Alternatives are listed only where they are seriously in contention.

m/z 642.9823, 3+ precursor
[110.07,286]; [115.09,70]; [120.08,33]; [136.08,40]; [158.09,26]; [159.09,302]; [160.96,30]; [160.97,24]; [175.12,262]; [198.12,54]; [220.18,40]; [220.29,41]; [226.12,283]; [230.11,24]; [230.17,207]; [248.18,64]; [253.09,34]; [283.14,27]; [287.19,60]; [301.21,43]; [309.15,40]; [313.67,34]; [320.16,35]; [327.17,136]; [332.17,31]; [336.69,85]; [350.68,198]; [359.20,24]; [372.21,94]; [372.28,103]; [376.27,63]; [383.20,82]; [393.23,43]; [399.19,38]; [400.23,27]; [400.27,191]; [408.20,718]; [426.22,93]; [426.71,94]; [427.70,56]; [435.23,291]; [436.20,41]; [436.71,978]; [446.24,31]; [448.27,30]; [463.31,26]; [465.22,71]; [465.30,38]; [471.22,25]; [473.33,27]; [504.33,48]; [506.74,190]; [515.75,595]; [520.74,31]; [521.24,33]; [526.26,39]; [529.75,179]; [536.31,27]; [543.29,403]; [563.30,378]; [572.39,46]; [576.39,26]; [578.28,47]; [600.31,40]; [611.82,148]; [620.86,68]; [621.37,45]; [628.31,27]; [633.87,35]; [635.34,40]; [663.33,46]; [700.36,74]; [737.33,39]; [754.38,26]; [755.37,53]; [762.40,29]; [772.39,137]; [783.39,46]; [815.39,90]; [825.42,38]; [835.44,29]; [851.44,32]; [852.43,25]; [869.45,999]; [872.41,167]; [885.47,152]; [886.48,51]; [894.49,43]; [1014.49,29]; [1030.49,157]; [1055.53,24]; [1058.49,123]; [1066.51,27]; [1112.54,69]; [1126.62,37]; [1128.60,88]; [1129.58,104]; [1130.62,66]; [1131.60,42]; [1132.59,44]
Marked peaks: y(1) 175.12 | y(4) 446.24 | y(5) 543.29 | y(7) 772.39 | y(8) 869.45 | y(8)++ 435.23 | y(9) 1055.53 | y(10) 1112.54 | b(1) 301.21 | b(2) 448.27 | b(3) 563.30 | b(4) 700.36 | b(4)++ 350.68 | b(5) 815.39 | b(5)++ 408.20 | b(6) 872.41 | b(6)++ 436.71 | b(7) 1058.49 | b(7)++ 529.75 | b(8)++ 578.28 | y(1)-NH3 158.09 | y(5)-NH3 526.26 | y(6)-H2O++ 313.67 | y(7)-H2O 754.38 | y(7)-NH3 755.37 | y(8)-H2O 851.44 | y(8)-NH3 852.43 | y(8)-H2O++ 426.22 | y(8)-NH3++ 426.71 | b(5)-H2O++ 399.19 | b(6)-H2O++ 427.70 | b(7)-H2O++ 520.74 | a(7) 1030.49 | PQ-CO internal 198.12 | PQ internal 226.12 | QT internal 230.11 | DH internal 253.09 | PQT-H2O internal 309.15 | PQT internal 327.17 | immonium H 110.07 | immonium F 120.08 | immonium W 159.09 | intact tag 230.17 | b(7)-H2O++ isotope 521.24
First choice: (+229.16)-AFDHDGWPQTPAAER
Assignment confidence: 99%
PTMs: a TMT 6/10/11-plex tag on the N-terminus
Elemental formula: C83[13C]4H124N23[15N]O26
Calculated mass: 1925.9223 Da
Precursor mass error: +1.4 ppm
Explained intensity: 67%
Bond coverage: 11 of 14
Protein: Betaine-aldehyde dehydrogenase (betB, A0ABX6NKS1)
Position in protein: 53-67
Measured neutral mass: 1925.925 Da
Stretches of unproven order: Q9-T10, A12-E14

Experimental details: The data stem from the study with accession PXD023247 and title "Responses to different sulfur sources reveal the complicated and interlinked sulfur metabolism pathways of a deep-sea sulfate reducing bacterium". Organism: Oceanidesulfovibrio marinus. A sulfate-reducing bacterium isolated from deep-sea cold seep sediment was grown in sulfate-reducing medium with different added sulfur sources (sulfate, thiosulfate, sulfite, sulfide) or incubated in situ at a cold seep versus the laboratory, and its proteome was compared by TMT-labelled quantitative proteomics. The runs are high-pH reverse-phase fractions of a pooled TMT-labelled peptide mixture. Experimental condition: run type: fraction series; strain: CS1; material: cells. Proteolytic enzyme: trypsin. The mass spectrometer used was Q Exactive Plus, with HCD as the fragmentation method.